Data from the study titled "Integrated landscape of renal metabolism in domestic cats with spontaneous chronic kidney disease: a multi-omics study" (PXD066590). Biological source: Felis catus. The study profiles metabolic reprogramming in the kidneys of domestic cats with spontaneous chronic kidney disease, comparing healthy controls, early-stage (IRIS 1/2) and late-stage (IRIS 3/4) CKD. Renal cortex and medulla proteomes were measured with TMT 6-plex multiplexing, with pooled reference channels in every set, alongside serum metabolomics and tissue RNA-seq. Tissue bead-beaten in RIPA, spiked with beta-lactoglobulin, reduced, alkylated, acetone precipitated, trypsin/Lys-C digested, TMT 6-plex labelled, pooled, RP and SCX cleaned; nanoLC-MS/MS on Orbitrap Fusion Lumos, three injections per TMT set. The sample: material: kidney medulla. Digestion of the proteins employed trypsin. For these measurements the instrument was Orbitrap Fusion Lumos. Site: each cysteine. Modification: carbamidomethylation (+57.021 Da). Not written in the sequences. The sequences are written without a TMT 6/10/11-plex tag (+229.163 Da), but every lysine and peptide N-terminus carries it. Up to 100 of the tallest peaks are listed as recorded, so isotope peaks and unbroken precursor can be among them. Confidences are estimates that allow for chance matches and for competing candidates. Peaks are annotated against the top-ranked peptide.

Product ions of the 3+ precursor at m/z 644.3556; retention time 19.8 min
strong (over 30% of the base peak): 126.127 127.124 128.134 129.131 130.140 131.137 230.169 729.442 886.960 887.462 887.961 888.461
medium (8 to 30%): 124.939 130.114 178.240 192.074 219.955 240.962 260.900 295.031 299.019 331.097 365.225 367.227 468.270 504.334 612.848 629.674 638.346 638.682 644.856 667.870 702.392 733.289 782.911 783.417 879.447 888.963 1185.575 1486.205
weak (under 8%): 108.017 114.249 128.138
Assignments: y3 +GAK = 504.334; y6 +PGA = 729.442; y6++ = 365.225; y11++ = 667.870; y13++ +TE = 782.911; b1 +H = 367.227; b2 +T = 468.270; b8-NH3 = 1185.575; precursor-H2O+++ = 638.346; precursor-NH3+++ = 638.682; tag ion = 230.169; tag reporter = 126.127; tag reporter = 127.124; tag reporter = 128.134; tag reporter = 128.138; tag reporter = 129.131; tag reporter = 130.140; tag reporter = 131.137; y13++ isotope = 783.417
Best match: HTENTFSRPGAGAK [probable]
Modified residues: only the fixed ones | Mass error: +1.2 ppm | Matched intensity: 53% | Bonds covered: 5 of 13 | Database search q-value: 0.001 | Species: Felis catus | Precursor neutral mass: 1930.045 Da